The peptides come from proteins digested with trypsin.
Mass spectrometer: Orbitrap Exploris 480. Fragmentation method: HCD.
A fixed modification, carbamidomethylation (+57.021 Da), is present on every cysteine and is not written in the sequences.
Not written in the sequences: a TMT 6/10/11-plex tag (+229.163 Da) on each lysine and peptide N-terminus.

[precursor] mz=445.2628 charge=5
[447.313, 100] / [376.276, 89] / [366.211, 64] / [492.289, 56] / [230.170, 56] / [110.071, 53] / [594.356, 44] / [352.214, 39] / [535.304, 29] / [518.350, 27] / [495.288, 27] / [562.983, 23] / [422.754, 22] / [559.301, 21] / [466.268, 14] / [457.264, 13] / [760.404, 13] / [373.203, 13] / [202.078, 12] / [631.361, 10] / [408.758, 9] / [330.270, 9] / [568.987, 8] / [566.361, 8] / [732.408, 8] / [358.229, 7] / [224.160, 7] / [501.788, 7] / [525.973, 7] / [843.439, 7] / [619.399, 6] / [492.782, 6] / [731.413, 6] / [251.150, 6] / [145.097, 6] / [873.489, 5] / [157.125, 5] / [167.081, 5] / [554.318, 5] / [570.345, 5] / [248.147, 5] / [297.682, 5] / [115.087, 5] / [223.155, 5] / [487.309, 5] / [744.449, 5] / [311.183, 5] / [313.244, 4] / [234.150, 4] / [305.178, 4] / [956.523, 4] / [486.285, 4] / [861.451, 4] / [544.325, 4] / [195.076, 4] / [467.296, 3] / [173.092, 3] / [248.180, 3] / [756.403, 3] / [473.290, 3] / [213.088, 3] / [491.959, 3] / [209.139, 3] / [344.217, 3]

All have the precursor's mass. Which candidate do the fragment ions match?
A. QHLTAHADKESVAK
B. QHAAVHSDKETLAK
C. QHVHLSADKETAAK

C; QHVHLSADKETAAK.

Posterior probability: 0.99
Peak annotations: 447.313: y2; 376.276: y1; 366.211: b4(2+); 492.289: b9(3+); 230.170: intact tag; 110.071: Imm-H; 594.356: b3; 535.304: b10(3+); 518.350: y3; 495.288: b2; 422.754: b5(2+); 559.301: b8(2+); 466.268: b6(2+); 457.264: b6-H2O(2+); 373.203: b8(3+); 631.361: internal-SADK; 568.987: b11(3+); 566.361: a3; 358.229: b1; 224.160: y2(2+); 501.788: b7(2+); 619.399: y4; 492.782: b7-H2O(2+); 731.413: b4; 251.150: internal-HL; 145.097: internal-TA-CO; 248.147: b2(2+); 297.682: b3(2+); 223.155: internal-HL-CO; 487.309: internal-KE; 311.183: b6(3+); 467.296: a2; 173.092: internal-TA; 473.290: internal-DK